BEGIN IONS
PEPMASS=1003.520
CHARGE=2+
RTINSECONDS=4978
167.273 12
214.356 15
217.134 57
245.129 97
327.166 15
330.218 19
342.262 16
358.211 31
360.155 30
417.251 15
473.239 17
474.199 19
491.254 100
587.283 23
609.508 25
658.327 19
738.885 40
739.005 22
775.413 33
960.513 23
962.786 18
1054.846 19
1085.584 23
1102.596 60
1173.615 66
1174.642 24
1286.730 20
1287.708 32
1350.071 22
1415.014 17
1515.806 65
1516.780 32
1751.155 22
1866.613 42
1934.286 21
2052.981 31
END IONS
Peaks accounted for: 491.254 y4; 775.413 b8; 1102.596 b11 +DIV; 1173.615 b12 +A; 1286.730 b13 +I; 1515.806 b15 +ND; 473.239 y4-18; 474.199 b5-17; 658.327 b7-18; 1085.584 b11-17
Peptide matches:
1) AAFNSGKVDIVAINDPFID, fairly high, 85%
Modifications: none
Molecular formula: C91H140N22O29
Intensity explained: 37%
Backbone bonds with an ion: 5 of 18
Measured neutral mass: 2005.025 Da
Cleavage: one end was not made by the enzyme
Order taken from the database: A1-V8, D9-V11, N14-D15, P16-D19

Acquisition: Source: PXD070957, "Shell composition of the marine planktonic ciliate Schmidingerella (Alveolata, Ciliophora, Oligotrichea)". Sample conditions: organism: Schmidingerella; strain: SPMC 176; material: shells; medium: artificial seawater with f/2 medium, fed Heterocapsa triquetra and Isochrysis galbana; extract: proteinase K then trypsin digest. The digesting enzyme was trypsin. For these measurements the instrument was Q Exactive and fragmentation was done by HCD.